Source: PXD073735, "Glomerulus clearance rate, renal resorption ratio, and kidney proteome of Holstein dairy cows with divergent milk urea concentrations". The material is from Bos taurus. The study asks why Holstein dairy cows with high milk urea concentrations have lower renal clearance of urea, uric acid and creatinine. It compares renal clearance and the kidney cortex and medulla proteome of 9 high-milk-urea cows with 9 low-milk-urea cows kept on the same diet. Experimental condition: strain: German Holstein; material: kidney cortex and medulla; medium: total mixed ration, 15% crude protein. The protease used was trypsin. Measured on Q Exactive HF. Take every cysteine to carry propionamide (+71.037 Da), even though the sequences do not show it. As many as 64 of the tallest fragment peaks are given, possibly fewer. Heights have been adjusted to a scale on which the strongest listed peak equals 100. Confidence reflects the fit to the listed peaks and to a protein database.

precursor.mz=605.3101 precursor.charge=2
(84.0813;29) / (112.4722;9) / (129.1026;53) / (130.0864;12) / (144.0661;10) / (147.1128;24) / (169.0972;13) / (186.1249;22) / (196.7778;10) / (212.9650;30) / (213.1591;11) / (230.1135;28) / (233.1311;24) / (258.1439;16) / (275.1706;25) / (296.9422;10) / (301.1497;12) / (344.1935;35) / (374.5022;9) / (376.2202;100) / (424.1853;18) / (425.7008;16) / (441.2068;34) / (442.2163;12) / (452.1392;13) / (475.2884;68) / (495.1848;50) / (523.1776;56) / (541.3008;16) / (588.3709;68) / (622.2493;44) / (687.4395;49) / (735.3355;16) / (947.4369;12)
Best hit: NYEQSLSIQK
Match confidence: fairly confident
PTMs: none | Calculated monoisotopic mass: 1208.6037 Da | Precursor mass error: +1.6 ppm | Explained intensity: 37% | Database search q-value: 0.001 | Precursor neutral mass: 1208.606 Da | Order taken from the database: N1-S5, S7-I8
Labelled peaks:
* 588.3709 = y5
* 475.2884 = y4
* 129.1026 = y1-H2O
* 622.2493 = b5
* 84.0813 = immonium K-NH3
* 275.1706 = y2
* 147.1128 = y1
* 258.1439 = y2-NH3
* 735.3355 = b6
* 130.0864 = y1-NH3